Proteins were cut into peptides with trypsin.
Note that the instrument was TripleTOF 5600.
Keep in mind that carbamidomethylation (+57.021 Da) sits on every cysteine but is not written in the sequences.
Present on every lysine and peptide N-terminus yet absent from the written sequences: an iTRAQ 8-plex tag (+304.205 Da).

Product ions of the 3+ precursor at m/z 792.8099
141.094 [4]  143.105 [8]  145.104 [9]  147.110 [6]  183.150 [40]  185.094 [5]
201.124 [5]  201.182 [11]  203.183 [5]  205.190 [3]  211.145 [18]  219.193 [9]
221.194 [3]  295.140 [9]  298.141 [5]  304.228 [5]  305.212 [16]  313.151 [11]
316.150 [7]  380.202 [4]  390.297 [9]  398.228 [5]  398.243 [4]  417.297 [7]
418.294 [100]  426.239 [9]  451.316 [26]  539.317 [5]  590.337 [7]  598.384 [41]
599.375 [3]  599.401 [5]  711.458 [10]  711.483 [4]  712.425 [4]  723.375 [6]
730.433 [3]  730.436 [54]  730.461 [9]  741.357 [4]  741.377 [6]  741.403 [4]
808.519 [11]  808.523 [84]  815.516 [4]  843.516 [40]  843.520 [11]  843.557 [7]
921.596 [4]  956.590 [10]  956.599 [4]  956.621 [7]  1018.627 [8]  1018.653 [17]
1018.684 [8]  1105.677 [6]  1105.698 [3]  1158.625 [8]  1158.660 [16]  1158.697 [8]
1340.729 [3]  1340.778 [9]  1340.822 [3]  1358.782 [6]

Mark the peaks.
{"y(1) +K": 451.316, "y(2) +F": 598.384, "y(4) +PL": 808.523, "y(5) +I": 921.596, "y(6) +P": 1018.653, "y(7) +S": 1105.698, "b(1) +L": 418.294, "b(4) +PTN": 730.436, "b(5) +I": 843.520, "b(6) +L": 956.599, "b(8) +SD": 1158.660, "b(10) +LS": 1358.782, "b(4)-H2O": 712.425, "b(10)-H2O": 1340.778, "a(1)": 390.297, "internal PI-CO": 183.150, "internal LS": 201.124, "internal PI": 211.145, "internal PTN-H2O": 295.140, "internal PTN": 313.151, "internal LSD": 316.150, "internal PTNIL": 539.317, "whole tag": 305.212}

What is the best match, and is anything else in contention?
LPTNILSDLSPIPLFK
Estimated probability: 99%
Other contenders: none in contention

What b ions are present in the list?
b1, b4, b5, b6, b8 and b10.

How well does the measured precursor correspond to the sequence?
The m/z calculates to 792.8169, so the error is -8.9 ppm.